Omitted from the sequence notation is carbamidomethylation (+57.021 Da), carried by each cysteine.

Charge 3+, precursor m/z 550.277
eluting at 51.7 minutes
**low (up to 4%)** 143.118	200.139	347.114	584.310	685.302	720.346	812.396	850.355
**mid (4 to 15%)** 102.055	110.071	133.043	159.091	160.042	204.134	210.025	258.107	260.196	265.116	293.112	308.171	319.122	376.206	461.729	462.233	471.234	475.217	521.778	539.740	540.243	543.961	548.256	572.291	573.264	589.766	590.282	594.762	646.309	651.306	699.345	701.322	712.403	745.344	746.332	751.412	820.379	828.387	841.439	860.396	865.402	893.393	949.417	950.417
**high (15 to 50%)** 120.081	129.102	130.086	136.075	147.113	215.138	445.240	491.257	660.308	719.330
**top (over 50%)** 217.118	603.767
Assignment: HTTCNHVVEQLLPT
ID confidence: likely
Identified fragments:
217.118: y2
850.355: b7
475.217: b8++
539.740: b9++
603.767: b10++
660.308: b11++
102.055: y1-H2O
594.762: b10-H2O++
651.306: b11-H2O++
110.071: imm. H
133.043: imm. C(cam)
540.243: b9++ isotope

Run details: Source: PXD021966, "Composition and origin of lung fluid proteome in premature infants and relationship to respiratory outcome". Origin (species): Homo sapiens. Global proteomics of tracheal aspirate and plasma from intubated extremely premature infants with lung injury, to find the composition and origin of lung fluid proteins and candidate biomarkers of later respiratory outcome. This deposit contains tracheal aspirate and plasma runs from different infants. Peptides were produced with trypsin as the protease. The mass spectrometer used was Q Exactive, with HCD as the fragmentation method.